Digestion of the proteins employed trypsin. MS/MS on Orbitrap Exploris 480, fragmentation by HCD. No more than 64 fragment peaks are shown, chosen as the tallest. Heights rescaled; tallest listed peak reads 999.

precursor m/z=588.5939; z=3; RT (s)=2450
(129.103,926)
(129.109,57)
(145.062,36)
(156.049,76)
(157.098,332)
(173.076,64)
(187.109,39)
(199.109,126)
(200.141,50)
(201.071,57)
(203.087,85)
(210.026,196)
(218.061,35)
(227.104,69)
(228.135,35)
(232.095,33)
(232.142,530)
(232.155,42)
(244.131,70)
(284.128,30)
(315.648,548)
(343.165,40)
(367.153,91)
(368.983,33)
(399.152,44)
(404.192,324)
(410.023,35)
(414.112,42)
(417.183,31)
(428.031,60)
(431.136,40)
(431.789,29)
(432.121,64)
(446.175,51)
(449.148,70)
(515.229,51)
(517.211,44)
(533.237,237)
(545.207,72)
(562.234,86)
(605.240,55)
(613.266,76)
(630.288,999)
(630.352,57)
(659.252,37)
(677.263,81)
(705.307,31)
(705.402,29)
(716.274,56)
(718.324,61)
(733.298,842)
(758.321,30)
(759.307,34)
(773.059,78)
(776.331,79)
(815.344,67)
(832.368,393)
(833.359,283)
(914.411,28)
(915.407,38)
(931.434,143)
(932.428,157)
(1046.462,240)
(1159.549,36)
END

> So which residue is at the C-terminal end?
That is arginine (R).

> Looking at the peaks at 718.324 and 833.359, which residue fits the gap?
Here the gap is 115.035, a match for aspartate (D) with its residue mass of 115.027.

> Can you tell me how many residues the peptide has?
The peptide has 18 residues.

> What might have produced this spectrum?
GVSGSCNIDVVCPEGDGR
Probability: 99%
Competing matches: none

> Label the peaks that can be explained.
129.103 → a2
145.062 → internal-SG
157.098 → b2
173.076 → internal-CP-CO
187.109 → internal-VS
199.109 → internal-PE-CO
200.141 → internal-NI-CO
201.071 → internal-CP
203.087 → internal-VC
218.061 → internal-CN
227.104 → internal-PE
228.135 → internal-NI
232.095 → internal-SGS
232.142 → y2
244.131 → b3
284.128 → internal-PEG
315.648 → y6++
343.165 → internal-NID
367.153 → y7++
399.152 → internal-PEGD
404.192 → y4
417.183 → internal-DVVC
446.175 → internal-CNID
515.229 → y5-H2O
533.237 → y5
605.240 → b7
613.266 → y6-NH3
630.288 → y6
716.274 → y7-NH3
718.324 → b8
733.298 → y7
815.344 → b9-H2O
832.368 → y8
833.359 → b9
914.411 → b10-H2O
931.434 → y9
932.428 → b10
1046.462 → y10
1159.549 → y11

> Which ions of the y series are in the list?
y2, y4, y5, y6, y7, y8, y9, y10 and y11.

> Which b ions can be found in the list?
b2, b3, b7, b8, b9 and b10.

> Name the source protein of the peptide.
Protease 1 (P15636, Achromobacter lyticus), residues 206 to 223.